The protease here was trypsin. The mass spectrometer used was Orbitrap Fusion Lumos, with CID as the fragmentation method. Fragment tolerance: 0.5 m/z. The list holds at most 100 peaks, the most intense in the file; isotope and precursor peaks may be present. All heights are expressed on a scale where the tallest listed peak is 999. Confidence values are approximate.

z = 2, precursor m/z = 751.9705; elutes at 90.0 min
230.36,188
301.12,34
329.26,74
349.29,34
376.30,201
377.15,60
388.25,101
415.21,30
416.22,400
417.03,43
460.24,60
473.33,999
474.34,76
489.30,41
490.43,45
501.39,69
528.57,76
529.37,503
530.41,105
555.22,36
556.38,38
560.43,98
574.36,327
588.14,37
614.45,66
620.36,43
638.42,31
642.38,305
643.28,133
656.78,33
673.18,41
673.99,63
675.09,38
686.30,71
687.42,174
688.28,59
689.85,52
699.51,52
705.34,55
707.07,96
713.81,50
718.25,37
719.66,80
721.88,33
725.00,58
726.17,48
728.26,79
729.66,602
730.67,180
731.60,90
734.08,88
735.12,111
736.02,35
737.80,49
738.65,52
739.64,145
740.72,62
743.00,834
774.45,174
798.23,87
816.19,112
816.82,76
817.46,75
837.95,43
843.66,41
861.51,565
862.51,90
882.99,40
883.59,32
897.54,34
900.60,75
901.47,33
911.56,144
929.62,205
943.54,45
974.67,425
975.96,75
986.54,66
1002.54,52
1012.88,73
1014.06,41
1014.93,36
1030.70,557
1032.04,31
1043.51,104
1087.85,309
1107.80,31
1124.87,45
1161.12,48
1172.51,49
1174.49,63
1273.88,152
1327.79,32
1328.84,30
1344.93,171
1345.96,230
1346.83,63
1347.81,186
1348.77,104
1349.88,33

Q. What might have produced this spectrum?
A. [TMT6plex]-WIISSLTPK[TMT6plex] (99%)

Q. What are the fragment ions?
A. 376.30 -> y1, 377.15 -> y1 isotope, 388.25 -> a1, 416.22 -> b1, 417.03 -> b1 isotope, 473.33 -> y2, 474.34 -> y2 isotope, 501.39 -> a2, 529.37 -> b2, 530.41 -> b2 isotope, 556.38 -> y3-H2O, 574.36 -> y3, 614.45 -> a3, 642.38 -> b3, 643.28 -> b3 isotope, 687.42 -> y4, 688.28 -> y4 isotope, 743.00 -> prec-H2O^2, 774.45 -> y5, 861.51 -> y6, 862.51 -> y6 isotope, 911.56 -> b6-H2O, 929.62 -> b6, 974.67 -> y7, 1030.70 -> b7, 1087.85 -> y8

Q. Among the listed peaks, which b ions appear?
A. b1, b2, b3, b6 and b7.

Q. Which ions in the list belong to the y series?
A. y1, y2, y3, y4, y5, y6, y7 and y8.